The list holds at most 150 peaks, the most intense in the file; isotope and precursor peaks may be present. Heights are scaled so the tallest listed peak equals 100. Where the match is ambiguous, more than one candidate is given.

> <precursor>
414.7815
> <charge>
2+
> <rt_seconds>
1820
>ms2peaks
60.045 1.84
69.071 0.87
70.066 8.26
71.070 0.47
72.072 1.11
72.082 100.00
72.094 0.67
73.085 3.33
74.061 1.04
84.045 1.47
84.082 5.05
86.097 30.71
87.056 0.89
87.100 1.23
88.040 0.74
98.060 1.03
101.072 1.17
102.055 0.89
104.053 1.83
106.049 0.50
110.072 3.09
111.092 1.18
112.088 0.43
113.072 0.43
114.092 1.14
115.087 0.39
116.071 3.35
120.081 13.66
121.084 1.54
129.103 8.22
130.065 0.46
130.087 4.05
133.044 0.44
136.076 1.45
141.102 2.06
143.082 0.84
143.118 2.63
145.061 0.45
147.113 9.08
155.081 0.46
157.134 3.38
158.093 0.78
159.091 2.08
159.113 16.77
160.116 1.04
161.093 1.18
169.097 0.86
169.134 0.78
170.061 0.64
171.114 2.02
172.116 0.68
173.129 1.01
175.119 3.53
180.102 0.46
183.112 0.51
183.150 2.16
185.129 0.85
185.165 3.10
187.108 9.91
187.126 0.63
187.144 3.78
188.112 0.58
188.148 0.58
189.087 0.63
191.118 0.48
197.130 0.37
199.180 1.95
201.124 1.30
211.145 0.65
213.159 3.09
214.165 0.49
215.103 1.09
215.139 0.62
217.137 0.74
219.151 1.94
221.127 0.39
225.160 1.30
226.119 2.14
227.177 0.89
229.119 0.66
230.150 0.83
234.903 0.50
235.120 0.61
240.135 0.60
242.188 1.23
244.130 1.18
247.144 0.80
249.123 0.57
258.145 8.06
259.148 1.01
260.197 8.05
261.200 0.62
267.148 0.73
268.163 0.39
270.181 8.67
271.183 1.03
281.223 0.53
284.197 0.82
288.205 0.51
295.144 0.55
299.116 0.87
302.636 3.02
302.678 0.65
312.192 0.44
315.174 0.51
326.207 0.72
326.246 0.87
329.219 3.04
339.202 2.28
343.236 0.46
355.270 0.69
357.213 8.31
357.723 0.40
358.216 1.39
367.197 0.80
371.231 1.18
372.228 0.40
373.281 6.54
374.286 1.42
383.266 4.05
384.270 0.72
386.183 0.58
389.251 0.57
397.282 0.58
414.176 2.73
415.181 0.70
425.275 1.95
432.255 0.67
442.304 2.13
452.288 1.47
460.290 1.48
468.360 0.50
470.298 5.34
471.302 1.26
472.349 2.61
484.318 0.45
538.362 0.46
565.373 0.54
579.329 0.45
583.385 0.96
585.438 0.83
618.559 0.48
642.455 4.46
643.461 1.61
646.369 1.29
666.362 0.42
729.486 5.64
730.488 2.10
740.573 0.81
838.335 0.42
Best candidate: VSGLVLLK (prob. 99%)
Mods: none | Formula: C39H73N9O10 | Calculated monoisotopic mass: 827.5480 Da | Precursor error: +0.5 ppm | Explained intensity: 69% | Bonds covered: 7 of 7 | Protein: Eukaryotic translation initiation factor 3 (EmuJ_000117100, A0A087VZ29) | Residues: 11-18 | Species: Echinococcus multilocularis
Fragment assignments:
y1 147.113
y2 260.197
y3 373.281
y4 472.349
y5 585.438
y6 642.455
y7 729.486
b2 187.108
b3 244.130
b4 357.213
y1-H2O 129.103
y1-NH3 130.087
y2-H2O 242.188
y3-H2O 355.270
b2-H2O 169.097
b3-H2O 226.119
b4-H2O 339.202
a2 159.113
a4 329.219
internal-GL-CO 143.118
internal-SG 145.061
internal-GL 171.114
internal-LV-CO 185.165
internal-LL-CO 199.180
internal-LV 213.159
internal-LL 227.177
internal-SGL-H2O 240.135
internal-SGL 258.145
internal-GLV 270.181
internal-LVL 326.246
internal-GLVL 383.266
immonium S 60.045
immonium V 72.082
immonium K-NH3 84.082
immonium L/I 86.097
immonium V 13C 73.085
immonium L/I 13C 87.100
a2 13C 160.116
internal-GL 13C 172.116
b2 13C 188.112
internal-LV 13C 214.165
internal-SGL 13C 259.148
y2 13C 261.200
internal-GLV 13C 271.183
b4 13C 358.216
y3 13C 374.286
internal-GLVL 13C 384.270
y6 13C 643.461
y7 13C 730.488

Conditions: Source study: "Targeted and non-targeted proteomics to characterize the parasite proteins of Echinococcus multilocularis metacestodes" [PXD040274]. Species sampled: Echinococcus multilocularis. The digestion used trypsin. Ions fragmented via HCD.